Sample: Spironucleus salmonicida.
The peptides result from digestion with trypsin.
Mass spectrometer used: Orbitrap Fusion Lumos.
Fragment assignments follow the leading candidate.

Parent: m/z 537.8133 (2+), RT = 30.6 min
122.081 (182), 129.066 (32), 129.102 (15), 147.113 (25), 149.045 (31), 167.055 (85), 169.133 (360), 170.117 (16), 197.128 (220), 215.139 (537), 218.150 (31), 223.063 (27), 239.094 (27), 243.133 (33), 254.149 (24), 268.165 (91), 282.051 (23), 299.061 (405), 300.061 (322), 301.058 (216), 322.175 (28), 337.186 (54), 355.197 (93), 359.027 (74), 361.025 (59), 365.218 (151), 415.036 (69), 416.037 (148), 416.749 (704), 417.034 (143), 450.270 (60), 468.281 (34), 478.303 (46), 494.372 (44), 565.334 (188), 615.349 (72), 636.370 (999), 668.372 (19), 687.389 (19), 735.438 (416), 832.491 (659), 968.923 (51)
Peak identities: 147.113 = y1 | 218.150 = y2 | 365.218 = y3 | 478.303 = y4 | 565.334 = y5 | 636.370 = y6 | 735.438 = y7 | 832.491 = y8 | 416.749 = y8(2+) | 243.133 = b2 | 129.102 = y1-18 | 322.175 = b3-18 | 215.139 = a2 | 169.133 = internal PV-28 | 197.128 = internal PV | 268.165 = internal PVA | 355.197 = internal PVAS | 468.281 = internal PVASI | 615.349 = internal PVASIF
Best match: EIPVASIFAK
ID confidence: 0.99
Runners-up: -
Modified residues: none; Formula: C51H83N11O14; Calculated mass: 1073.6121 Da; Explained intensity: 69%; Bonds covered: 8 of 9; Protein's organism: Spironucleus salmonicida; Neutral mass: 1073.612 Da; Stretches of unproven order: E1-I2